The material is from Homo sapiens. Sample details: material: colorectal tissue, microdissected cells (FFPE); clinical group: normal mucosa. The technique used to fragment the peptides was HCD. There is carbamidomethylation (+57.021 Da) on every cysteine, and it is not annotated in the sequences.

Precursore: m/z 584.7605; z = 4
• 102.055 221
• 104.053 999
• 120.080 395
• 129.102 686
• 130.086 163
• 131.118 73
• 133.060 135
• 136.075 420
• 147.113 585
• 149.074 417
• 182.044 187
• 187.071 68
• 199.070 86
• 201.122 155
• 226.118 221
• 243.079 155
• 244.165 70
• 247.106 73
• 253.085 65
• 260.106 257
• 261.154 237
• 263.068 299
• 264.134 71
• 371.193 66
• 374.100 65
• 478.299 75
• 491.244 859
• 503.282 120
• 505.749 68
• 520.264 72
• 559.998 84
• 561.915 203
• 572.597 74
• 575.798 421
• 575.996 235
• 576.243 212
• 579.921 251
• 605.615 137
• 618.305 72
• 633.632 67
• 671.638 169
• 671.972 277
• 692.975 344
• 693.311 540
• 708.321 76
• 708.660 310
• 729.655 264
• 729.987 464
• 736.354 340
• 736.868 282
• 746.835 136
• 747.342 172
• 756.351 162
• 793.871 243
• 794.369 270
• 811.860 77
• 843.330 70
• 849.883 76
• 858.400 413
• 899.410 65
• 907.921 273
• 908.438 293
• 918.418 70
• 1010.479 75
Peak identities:
| m/z | ion |
|---|---|
| 102.055 | E immonium |
| 104.053 | M immonium |
| 129.102 | y1-H2O |
| 130.086 | y1-NH3 |
| 136.075 | Y immonium |
| 147.113 | y1 |
| 243.079 | b2-NH3 |
| 260.106 | b2 |
| 261.154 | y2 |
| 263.068 | internal-DM(ox) |
| 491.244 | y11^3 |
| 503.282 | y4 |
| 572.597 | y13^3 |
| 605.615 | y14^3 |
| 618.305 | y5 |
| 692.975 | y16^3 |
| 693.311 | y16^3 13C |
| 736.354 | y11^2 |
| 747.342 | y6 |
| 793.871 | y12^2 |
| 794.369 | y12^2 13C |
| 849.883 | y13-NH3^2 |
| 858.400 | y13^2 |
| 899.410 | y14-NH3^2 |
| 907.921 | y14^2 |
Rank 1: MQDM(ox)VEDYRNKYEDEINK
Assignment confidence: almost certain, 98%
Modified residues: oxidation on M4; Calculated monoisotopic mass: 2335.0097 Da; Intensity explained: 55%; Backbone bonds with an ion: 10 of 17; Protein match: Keratin, type II cytoskeletal 1 (KRT1, P04264); Observed mass: 2335.013 Da; Order not fixed by the main ion series: M1-Q2, D3-M4, Y8-Y12, E15-I16